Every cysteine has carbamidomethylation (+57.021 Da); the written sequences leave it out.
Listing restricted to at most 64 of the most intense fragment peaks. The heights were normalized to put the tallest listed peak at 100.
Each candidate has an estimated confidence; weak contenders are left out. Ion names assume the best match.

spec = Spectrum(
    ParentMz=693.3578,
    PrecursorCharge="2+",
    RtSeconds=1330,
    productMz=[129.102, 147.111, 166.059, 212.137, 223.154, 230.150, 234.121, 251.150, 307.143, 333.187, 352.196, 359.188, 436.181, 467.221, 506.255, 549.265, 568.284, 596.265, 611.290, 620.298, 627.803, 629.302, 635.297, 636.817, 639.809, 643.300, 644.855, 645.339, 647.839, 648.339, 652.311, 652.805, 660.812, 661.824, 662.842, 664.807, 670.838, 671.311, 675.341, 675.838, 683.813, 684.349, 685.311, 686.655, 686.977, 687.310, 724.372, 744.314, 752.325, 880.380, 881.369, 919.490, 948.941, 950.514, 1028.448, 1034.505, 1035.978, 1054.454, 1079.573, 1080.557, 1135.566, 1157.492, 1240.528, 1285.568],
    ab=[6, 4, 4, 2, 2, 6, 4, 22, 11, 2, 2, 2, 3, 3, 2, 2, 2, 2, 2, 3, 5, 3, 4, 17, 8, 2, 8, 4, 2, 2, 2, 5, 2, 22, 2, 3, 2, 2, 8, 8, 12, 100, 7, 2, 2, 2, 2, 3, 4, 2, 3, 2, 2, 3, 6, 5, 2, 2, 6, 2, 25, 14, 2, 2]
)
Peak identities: y1 +K at 147.111; y2 +C at 307.143; y3 +E at 436.181; y4 +L at 549.265; y7 +EKL at 919.490; y8 +D at 1034.505; y9 +T at 1135.566; y9++ at 568.284; y10++ +H at 636.817; b2 +IH at 251.150; b3 +T at 352.196; b4 +D at 467.221; b5 +E at 596.265; b6 +K at 724.372; b8 +LL at 950.514; b9 +E at 1079.573; b10++ +C at 620.298; y1-H2O at 129.102; y5-NH3 at 645.339; y10-H2O++ at 627.803; b10-H2O++ at 611.290; a2 at 223.154; parent-H2O++ at 684.349
Peptide call: IHTDEKLLECK
Confidence: 0.99
Explained intensity: 57%

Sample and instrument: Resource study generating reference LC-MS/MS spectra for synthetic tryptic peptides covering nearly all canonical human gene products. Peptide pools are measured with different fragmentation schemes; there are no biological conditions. Experimental condition: run type: standard. Ion dissociation was performed by HCD. The sample consists of synthetic peptides.